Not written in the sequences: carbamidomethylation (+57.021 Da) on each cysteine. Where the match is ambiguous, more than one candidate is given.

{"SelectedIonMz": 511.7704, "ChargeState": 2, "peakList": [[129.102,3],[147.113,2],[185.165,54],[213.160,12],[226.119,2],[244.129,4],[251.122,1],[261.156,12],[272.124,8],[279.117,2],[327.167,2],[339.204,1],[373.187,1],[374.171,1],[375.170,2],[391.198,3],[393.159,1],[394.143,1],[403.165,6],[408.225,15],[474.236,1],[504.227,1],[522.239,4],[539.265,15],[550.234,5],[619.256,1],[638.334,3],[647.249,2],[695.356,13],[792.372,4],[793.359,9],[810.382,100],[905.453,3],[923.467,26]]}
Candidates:
1. VLN[Deamidated]GVMFNK (confidence 99%)
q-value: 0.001
Observed mass: 1021.526 Da
Order taken from the database: none
Annotation: 129.102 = y1-H2O; 147.113 = y1; 185.165 = a2; 213.160 = b2; 244.129 = y2-NH3; 251.122 = MF-CO internal; 261.156 = y2; 272.124 = N[Deamidated]GV internal; 279.117 = MF internal; 391.198 = y3-NH3; 393.159 = MFN internal; 403.165 = N[Deamidated]GVM internal; 408.225 = y3; 522.239 = y4-NH3; 539.265 = y4; 638.334 = y5; 695.356 = y6; 793.359 = y7-NH3; 810.382 = y7; 923.467 = y8

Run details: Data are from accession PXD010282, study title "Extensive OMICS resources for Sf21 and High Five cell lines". Species in the dataset: Spodoptera frugiperda and Trichoplusia ni. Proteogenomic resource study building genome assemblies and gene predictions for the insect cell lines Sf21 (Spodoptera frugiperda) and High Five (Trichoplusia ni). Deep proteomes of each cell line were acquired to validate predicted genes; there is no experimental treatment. Sample conditions: strain: High Five; material: cells; extract: tryptic peptides, high pH reversed-phase prefractionated; method: MaxQuant Andromeda peak list, HCD FTMS. Enzyme: trypsin. Note that fragments of known charge are reported as if singly charged.